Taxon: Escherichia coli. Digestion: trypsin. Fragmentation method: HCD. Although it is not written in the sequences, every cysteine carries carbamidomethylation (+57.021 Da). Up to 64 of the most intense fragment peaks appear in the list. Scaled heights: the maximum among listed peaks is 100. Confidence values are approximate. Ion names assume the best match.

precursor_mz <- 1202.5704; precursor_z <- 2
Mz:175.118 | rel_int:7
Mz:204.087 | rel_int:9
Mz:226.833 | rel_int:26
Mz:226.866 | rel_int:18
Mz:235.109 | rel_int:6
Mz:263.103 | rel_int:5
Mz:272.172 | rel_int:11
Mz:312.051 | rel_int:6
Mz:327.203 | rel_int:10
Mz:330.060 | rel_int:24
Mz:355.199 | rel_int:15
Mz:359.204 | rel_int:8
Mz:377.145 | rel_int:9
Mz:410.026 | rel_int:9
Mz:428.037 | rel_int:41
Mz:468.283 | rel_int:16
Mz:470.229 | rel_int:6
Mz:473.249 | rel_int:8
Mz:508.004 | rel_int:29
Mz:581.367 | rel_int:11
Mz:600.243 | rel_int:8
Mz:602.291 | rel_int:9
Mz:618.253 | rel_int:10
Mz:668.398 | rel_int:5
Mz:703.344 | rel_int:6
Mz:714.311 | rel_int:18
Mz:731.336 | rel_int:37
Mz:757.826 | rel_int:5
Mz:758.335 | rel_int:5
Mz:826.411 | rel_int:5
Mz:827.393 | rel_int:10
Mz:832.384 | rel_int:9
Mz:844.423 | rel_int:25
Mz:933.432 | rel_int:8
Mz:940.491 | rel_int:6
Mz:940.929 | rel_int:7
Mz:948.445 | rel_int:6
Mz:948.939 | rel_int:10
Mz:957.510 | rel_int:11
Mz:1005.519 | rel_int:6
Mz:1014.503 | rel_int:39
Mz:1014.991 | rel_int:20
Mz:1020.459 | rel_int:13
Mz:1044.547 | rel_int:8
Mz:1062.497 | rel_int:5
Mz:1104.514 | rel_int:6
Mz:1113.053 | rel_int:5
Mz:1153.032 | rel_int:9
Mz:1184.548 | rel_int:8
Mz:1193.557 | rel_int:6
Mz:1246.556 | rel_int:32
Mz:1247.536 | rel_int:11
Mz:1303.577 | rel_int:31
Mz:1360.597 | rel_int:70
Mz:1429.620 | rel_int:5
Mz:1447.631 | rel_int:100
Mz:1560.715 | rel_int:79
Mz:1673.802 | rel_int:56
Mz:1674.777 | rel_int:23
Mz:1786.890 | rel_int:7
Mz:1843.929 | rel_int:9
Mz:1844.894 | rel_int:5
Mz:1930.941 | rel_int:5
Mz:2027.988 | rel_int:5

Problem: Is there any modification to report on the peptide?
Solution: No, none to report.

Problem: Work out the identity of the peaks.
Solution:
  175.118 y1
  272.172 y2
  359.204 y3
  473.249 y4
  602.291 y5
  832.384 y7
  933.432 y8
  1020.459 y9
  1246.556 y11
  1303.577 y12
  1360.597 y13
  1447.631 y14
  1560.715 y15
  1786.890 y17
  1930.941 y19
  2027.988 y20
  1014.503 y20++
  263.103 b2
  377.145 b3
  618.253 b6
  731.336 b7
  844.423 b8
  957.510 b9
  1044.547 b10
  1673.802 b17
  1429.620 y14-H2O
  600.243 b6-H2O
  714.311 b7-NH3
  826.411 b8-H2O
  827.393 b8-NH3
  235.109 a2
  703.344 a7
  1193.557 precursor-H2O++
  355.199 int PSGI
  468.283 int PSGII
  581.367 int PSGIIL

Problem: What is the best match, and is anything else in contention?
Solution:
1. DFNPSGIILSGGPESTTEENSPR, probability 99%

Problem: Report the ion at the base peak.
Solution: The annotation at m/z 1447.631 is y14, which stands for the last 14 residues (SGGPESTTEENSPR), charge 1+.

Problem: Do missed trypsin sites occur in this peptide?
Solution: No missed cleavages.

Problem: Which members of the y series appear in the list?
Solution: y1, y2, y3, y4, y5, y7, y8, y9, y11, y12, y13, y14, y15, y17, y19 and y20.